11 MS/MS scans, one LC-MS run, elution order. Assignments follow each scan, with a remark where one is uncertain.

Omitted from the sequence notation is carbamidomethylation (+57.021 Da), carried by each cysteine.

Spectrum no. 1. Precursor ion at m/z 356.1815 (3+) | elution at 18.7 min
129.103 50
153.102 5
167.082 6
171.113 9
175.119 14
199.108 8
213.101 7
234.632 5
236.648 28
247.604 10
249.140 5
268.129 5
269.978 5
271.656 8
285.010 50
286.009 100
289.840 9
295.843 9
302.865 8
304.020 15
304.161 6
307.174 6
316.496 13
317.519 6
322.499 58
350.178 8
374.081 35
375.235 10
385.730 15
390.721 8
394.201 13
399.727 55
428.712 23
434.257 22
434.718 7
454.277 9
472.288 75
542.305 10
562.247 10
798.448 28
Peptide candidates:
- TPS[Phospho]TKPTVR | fair, 80%
- TPST[Phospho]KPTVR | speculative, 20%
These differ only in where the modification sits.
Ions assigned under the best match:
472.288 → y4
322.499 → y8+++
236.648 → y4++
434.257 → y8-H3PO4++
385.730 → y7-H3PO4++
175.119 → y1
375.235 → y3
171.113 → a2
454.277 → y4-H2O
350.178 → p-H2O+++
199.108 → b2
434.718 → y7++
249.140 → b5-H3PO4++
268.129 → b3-H3PO4

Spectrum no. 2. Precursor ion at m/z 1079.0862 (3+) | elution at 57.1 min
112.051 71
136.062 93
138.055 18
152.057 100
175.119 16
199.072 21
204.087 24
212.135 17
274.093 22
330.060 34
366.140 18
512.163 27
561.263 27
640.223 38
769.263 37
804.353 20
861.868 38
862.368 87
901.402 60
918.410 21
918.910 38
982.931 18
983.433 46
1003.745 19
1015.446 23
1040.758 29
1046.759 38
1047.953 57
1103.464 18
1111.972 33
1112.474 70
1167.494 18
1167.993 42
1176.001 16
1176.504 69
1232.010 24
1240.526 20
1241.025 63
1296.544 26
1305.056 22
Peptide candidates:
- ES[Phospho]ESDQEQEEEIDM[Oxidation]TSEKNPQDEQER | tentative, 50%
- ESES[Phospho]DQEQEEEIDM[Oxidation]TSEKNPQDEQER | tentative, 40%
These differ only in where the modification sits.
Ions assigned under the best match:
1112.474 → y18++ M+1
901.402 → y7
1167.993 → y19-NH3++ M+1
861.868 → y14++
918.910 → y15++ M+1
1111.972 → y18++
561.263 → y4
1232.010 → y20-NH3++
1015.446 → y8
199.072 → b2-H3PO4
918.410 → y15++
804.353 → y6
1240.526 → y20++
982.931 → y16++
1167.494 → y19-NH3++
1103.464 → y18-NH3++
1176.001 → y19++
175.119 → y1

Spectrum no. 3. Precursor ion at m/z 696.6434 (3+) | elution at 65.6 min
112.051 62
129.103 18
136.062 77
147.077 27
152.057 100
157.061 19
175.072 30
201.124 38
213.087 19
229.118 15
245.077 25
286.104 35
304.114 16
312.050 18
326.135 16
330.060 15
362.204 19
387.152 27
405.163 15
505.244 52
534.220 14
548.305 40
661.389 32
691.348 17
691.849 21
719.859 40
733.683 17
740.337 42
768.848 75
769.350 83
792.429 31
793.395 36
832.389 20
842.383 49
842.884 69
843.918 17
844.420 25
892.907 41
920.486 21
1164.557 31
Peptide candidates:
- SSETFGPAGVRS[Phospho]PTEPTCK | good, 90%
Precursor mass error: +2.5 ppm; Explained intensity: 58%
Ions assigned:
769.350 → y14++ M+1
768.848 → y14++
842.884 → y15++ M+1
505.244 → y4
842.383 → y15++
740.337 → y13++
892.907 → y16++
719.859 → y14-H3PO4++
793.395 → y15-H3PO4++
286.104 → b3-H2O
175.072 → b2
387.152 → b4-H2O
147.077 → a2
844.420 → y16-H3PO4++ M+1
691.849 → y13-H3PO4++ M+1
832.389 → y7
157.061 → b2-H2O
129.103 → y1-H2O
691.348 → y13-H3PO4++
843.918 → y16-H3PO4++
304.114 → b3
405.163 → b4
534.220 → b5-H2O
Probably co-isolated: EVDEQMLSVQSK/2 at m/z 696.84, with b2 229.118, y3 362.204, y5 548.305, y6 661.389, y7 792.429, y8 920.486, y10 1164.557

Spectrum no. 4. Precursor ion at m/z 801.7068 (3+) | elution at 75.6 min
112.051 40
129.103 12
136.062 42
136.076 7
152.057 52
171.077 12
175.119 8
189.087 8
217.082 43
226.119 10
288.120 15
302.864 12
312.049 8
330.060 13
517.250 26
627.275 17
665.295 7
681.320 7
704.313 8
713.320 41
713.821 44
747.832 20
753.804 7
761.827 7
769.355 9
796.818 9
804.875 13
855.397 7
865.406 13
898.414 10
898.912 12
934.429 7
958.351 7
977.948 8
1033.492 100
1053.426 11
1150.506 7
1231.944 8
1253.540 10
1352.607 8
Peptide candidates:
- ETRTS[Phospho]SESIISVPASSTSGSPSR | speculative, 20%
- ETRTSS[Phospho]ESIISVPASSTSGSPSR | speculative, 20%
- ET[Phospho]RTSSESIISVPASSTSGSPSR | speculative, 10%
- ETRT[Phospho]SSESIISVPASSTSGSPSR | speculative, 10%
- other | tentative, 40%
These differ only in where the modification sits.
Ions assigned under the best match:
1033.492 → y11
517.250 → y11++
627.275 → b11-H2O++
865.406 → y9
898.912 → b17-H2O++ M+1
1053.426 → b9-H2O
898.414 → b17-H2O++
1253.540 → b11-H2O
175.119 → y1
1352.607 → b12-H2O
958.351 → b8

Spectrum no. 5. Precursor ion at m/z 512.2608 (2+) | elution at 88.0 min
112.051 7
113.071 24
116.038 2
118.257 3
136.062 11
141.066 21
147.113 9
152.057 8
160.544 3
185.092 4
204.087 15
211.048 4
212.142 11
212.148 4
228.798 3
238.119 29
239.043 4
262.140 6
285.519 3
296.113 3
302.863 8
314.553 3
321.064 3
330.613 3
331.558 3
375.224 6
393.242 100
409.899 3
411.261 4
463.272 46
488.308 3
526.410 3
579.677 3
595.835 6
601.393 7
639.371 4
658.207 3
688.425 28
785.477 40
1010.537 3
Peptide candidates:
- S[Phospho]APSLILDK | firm, 99%
Precursor mass error: +2.1 ppm; Explained intensity: 70%
Ions assigned:
393.242 → y7++
463.272 → p-H3PO4++
785.477 → y7
238.119 → b3-H3PO4
688.425 → y6
141.066 → b2-H3PO4
147.113 → y1
601.393 → y5
375.224 → y3
262.140 → y2
639.371 → internal PSLILD
211.048 → a2
185.092 → internal PS
411.261 → internal PSLI
239.043 → b2
488.308 → y4

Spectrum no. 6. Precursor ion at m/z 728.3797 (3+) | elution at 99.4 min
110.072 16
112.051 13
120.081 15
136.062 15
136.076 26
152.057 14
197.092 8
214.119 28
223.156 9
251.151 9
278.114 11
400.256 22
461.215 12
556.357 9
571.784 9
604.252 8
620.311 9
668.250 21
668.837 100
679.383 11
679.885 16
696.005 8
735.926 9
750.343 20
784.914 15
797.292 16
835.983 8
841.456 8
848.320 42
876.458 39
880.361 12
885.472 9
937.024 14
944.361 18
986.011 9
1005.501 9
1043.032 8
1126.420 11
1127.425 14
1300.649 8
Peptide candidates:
- VNNSSLIGVGYT[Phospho]QTLRPGVK | tentative, 50%
- VNNSSLIGVGYTQT[Phospho]LRPGVK | tentative, 40%
These differ only in where the modification sits.
Ions assigned under the best match:
876.458 → y16-NH3++
214.119 → b2
136.076 → immonium Y
400.256 → y4
679.885 → y13-H3PO4++ M+1
784.914 → y14++
679.383 → y13-H3PO4++
735.926 → y14-H3PO4++
556.357 → y5
197.092 → b2-NH3
841.456 → y15++
835.983 → y16-H3PO4++

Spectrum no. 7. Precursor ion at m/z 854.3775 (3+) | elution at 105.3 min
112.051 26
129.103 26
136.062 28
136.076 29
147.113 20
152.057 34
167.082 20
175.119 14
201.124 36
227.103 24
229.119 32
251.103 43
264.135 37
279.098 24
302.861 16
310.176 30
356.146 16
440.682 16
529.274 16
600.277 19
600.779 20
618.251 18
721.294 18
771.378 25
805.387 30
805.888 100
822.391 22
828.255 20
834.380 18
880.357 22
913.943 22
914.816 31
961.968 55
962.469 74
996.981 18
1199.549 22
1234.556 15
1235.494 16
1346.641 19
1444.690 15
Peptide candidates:
- DLENS[Phospho]PPLIESSPTLCSEEHAR | tentative, 60%
- other | tentative, 40%
Ions assigned:
962.469 → y17++ M+1
961.968 → y17++
201.124 → a2
229.119 → b2
1199.549 → y10
600.779 → y10++ M+1
600.277 → y10++
175.119 → y1

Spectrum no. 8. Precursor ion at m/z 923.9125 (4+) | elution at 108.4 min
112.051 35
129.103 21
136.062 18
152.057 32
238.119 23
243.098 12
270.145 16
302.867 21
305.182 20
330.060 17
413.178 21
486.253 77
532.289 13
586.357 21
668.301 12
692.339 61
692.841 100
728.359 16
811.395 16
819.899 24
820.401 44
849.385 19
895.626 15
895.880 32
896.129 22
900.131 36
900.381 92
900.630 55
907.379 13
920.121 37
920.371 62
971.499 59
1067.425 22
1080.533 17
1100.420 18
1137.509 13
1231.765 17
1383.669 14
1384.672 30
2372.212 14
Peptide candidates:
- [Acetyl]-AEPSAATQSHS[Phospho]ISSSSFGAEPSAPGGGGSPGACPALGTK | speculative, 10%
- [Acetyl]-AEPSAAT[Phospho]QSHSISSSSFGAEPSAPGGGGSPGACPALGTK | speculative, 10%
- [Acetyl]-AEPSAATQS[Phospho]HSISSSSFGAEPSAPGGGGSPGACPALGTK | speculative, 5%
- [Acetyl]-AEPSAATQSHSIS[Phospho]SSSFGAEPSAPGGGGSPGACPALGTK | speculative, 5%
- other | fair, 70%
These differ only in where the modification sits.
Ions assigned under the best match:
692.841 → y16++ M+1
486.253 → y10++
692.339 → y16++
971.499 → y10
820.401 → y19++ M+1
819.899 → y19++
413.178 → internal PGGGGS
586.357 → y6
129.103 → y1-H2O
305.182 → y3
1383.669 → y16
243.098 → b2

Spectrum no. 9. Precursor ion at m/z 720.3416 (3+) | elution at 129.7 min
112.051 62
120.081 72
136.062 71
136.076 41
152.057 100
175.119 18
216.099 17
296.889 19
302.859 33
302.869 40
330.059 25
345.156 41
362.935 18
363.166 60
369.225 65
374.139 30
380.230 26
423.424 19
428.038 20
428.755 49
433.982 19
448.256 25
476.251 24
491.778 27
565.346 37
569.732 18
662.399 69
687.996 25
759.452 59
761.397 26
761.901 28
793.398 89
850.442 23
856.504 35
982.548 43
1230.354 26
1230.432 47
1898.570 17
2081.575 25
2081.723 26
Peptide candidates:
- FSQLPEMVM[Oxidation]GS[Phospho]PPPPVPPR | tentative, 55%
- FSQLPEM[Oxidation]VMGS[Phospho]PPPPVPPR | tentative, 45%
These differ only in where the modification sits.
Ions assigned under the best match:
793.398 → y15-H3PO4++
120.081 → immonium F
662.399 → y6
369.225 → y3
363.166 → b3
759.452 → y7
428.755 → y8++
982.548 → y10-H3PO4
345.156 → b3-H2O
565.346 → y5
856.504 → y8
491.778 → y10-H3PO4++
380.230 → y7++
448.256 → a4
476.251 → b4
175.119 → y1
216.099 → internal SQ

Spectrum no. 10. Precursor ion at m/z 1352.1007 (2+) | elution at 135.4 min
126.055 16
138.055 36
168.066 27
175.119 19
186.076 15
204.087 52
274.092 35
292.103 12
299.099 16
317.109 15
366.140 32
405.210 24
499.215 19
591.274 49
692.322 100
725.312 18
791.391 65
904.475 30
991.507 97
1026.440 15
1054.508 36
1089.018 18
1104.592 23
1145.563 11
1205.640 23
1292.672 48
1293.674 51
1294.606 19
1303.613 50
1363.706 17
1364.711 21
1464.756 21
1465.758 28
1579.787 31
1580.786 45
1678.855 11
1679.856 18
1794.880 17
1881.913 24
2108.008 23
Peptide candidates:
- DNSIS[Phospho]PESDVDTASTISLVTGETER | tentative, 50%
- DNSISPES[Phospho]DVDTASTISLVTGETER | tentative, 45%
These differ only in where the modification sits.
Ions assigned under the best match:
692.322 → y6
991.507 → y9
791.391 → y7
1293.674 → y12 M+1
591.274 → y5
1292.672 → y12
1580.786 → y15 M+1
1579.787 → y15
904.475 → y8
1465.758 → y14 M+1
405.210 → y3
1205.640 → y11
1104.592 → y10
1364.711 → y13 M+1
1464.756 → y14
175.119 → y1
499.215 → b5-H3PO4
1679.856 → y16 M+1
725.312 → b7-H3PO4
1363.706 → y13
299.099 → b3-H2O
1026.440 → b10-H3PO4
317.109 → b3
1678.855 → y16

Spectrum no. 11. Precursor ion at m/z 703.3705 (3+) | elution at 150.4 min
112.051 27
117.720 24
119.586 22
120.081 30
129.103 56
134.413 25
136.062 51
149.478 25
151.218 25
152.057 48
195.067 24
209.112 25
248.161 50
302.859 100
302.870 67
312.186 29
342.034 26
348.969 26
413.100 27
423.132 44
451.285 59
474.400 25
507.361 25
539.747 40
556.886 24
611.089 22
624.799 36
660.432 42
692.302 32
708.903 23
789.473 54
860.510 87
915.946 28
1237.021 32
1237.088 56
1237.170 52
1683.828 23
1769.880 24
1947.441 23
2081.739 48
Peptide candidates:
- KAES[Phospho]PVKEEAVAEVVTITK | good, 90%
Precursor mass error: +3.9 ppm; Explained intensity: 28%
Ions assigned:
860.510 → y8
129.103 → y1-H2O
789.473 → y7
248.161 → y2
660.432 → y6
539.747 → b9++
624.799 → b11++
692.302 → b6
708.903 → y13++

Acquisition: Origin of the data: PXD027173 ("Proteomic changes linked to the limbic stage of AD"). The sample was taken from Homo sapiens. Experimental condition: material: brain tissue, entorhinal cortex; clinical group: Alzheimer's disease (Braak stage III-IV); extract: Fe(III)-IMAC phosphopeptide enrichment. Enzyme: trypsin. Instrument and fragmentation method: Q Exactive HF, HCD.